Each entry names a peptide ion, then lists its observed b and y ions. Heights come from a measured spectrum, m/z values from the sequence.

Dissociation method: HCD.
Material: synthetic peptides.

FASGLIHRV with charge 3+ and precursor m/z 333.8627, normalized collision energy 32
```text
118.086(0.030) = y1
206.127(0.100) = y3^2
219.113(0.050) = b2
262.669(0.150) = y4^2
274.187(0.140) = y2
319.211(0.080) = y5^2
347.722(0.080) = y6^2
391.238(0.100) = y7^2
411.246(1.000) = y3
524.330(0.930) = y4
637.414(0.140) = y5
694.436(0.380) = y6
781.468(0.120) = y7
```

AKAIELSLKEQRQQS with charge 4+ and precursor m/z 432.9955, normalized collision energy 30
```text
106.050(0.442) = y1
200.139(0.628) = b2
234.108(0.047) = y2
257.155(0.047) = b5^2
271.176(0.116) = b3
384.261(0.116) = b4
452.236(0.512) = y7^2
499.291(0.093) = b13^3
508.778(0.372) = y8^2
510.614(0.163) = y13^3
513.303(0.582) = b5
518.268(0.209) = y4
552.294(1.000) = y9^2
608.836(0.628) = y10^2
626.387(0.070) = b6
646.327(0.465) = y5
673.357(0.395) = y11^2
713.419(0.140) = b7
775.369(0.837) = y6
903.464(0.279) = y7
1016.548(0.070) = y8
1103.580(0.070) = y9
```

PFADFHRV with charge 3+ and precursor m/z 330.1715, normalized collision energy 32
```text
118.086(0.010) = y1
206.127(0.450) = y3^2
245.128(0.190) = b2
274.187(0.410) = y2
279.661(0.240) = y4^2
316.166(0.090) = b3
337.174(0.120) = y5^2
372.693(0.080) = y6^2
411.246(1.000) = y3
431.193(0.110) = b4
558.315(0.910) = y4
673.342(0.810) = y5
744.379(0.620) = y6
```

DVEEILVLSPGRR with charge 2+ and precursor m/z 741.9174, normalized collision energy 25
```text
175.119(0.170) = y1
392.743(0.030) = y7^2
449.285(0.030) = y8^2
473.188(0.120) = b4
485.294(0.040) = y4
505.827(0.190) = y9^2
570.348(0.240) = y10^2
572.326(0.100) = y5
586.272(0.150) = b5
684.404(1.000) = y12^2
685.410(0.080) = y6
699.356(0.140) = b6
784.479(0.040) = y7
798.424(0.170) = b7
897.563(0.040) = y8
911.508(0.040) = b8
1308.716(0.110) = b12
```

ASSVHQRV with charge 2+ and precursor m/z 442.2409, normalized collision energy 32
```text
118.086(0.030) = y1
159.076(0.130) = b2
246.108(0.050) = b3
270.156(0.540) = y4^2
274.187(0.080) = y2
319.690(0.120) = y5^2
363.206(0.170) = y6^2
383.701(0.060) = b7^2
402.246(0.430) = y3
406.722(0.360) = y7^2
482.236(0.020) = b5
539.305(1.000) = y4
638.373(0.230) = y5
725.405(0.430) = y6
812.437(0.140) = y7
```

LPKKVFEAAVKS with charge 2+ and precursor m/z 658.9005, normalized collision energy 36
```text
106.050(0.040) = y1
211.144(0.220) = b2
234.145(1.000) = y2
333.213(0.120) = y3
339.239(0.130) = b3
404.250(0.060) = y4
475.287(0.140) = y5
492.797(0.120) = b9^2
566.402(0.140) = b5
602.358(0.160) = y11^2
604.330(0.110) = y6
713.471(0.080) = b6
751.398(0.110) = y7
850.467(0.190) = y8
913.551(0.110) = b8
978.562(0.210) = y9
984.588(0.400) = b9
1083.656(0.240) = b10
1106.657(0.140) = y10
```

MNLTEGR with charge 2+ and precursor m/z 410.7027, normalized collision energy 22
```text
175.119(0.010) = y1
232.140(0.130) = y2
246.091(0.720) = b2
288.161(0.060) = y5^2
345.182(0.030) = y6^2
359.175(0.140) = b3
361.183(0.360) = y3
460.222(0.030) = b4
462.231(0.750) = y4
575.315(1.000) = y5
689.358(0.680) = y6
```

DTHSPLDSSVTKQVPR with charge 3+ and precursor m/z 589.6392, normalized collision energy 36
```text
175.119(0.090) = y1
272.172(0.300) = y2
314.200(0.070) = y5^2
354.141(0.310) = b3
364.724(0.140) = y6^2
371.240(0.240) = y3
383.672(0.040) = b7^2
414.259(0.050) = y7^2
441.173(0.340) = b4
457.775(0.050) = y8^2
499.299(0.680) = y4
501.291(0.200) = y9^2
558.804(0.140) = y10^2
615.346(0.070) = y11^2
627.394(0.480) = y5
651.310(0.080) = b6
663.872(0.380) = y12^2
707.388(0.340) = y13^2
728.441(1.000) = y6
766.337(0.100) = b7
827.510(0.230) = y7
853.369(0.060) = b8
914.542(0.200) = y8
940.401(0.070) = b9
1001.574(0.220) = y9
1116.601(0.290) = y10
1229.685(0.110) = y11
1326.738(0.030) = y12
```

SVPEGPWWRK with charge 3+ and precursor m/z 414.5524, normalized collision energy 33
```text
147.113(0.240) = y1
187.108(0.310) = b2
245.150(0.020) = y3^2
303.214(0.140) = y2
338.190(0.020) = y4^2
386.716(0.200) = y5^2
415.227(0.360) = y6^2
479.748(0.140) = y7^2
489.293(0.450) = y3
528.275(0.300) = y8^2
675.373(0.280) = y4
772.425(0.260) = y5
829.447(1.000) = y6
958.489(0.530) = y7
```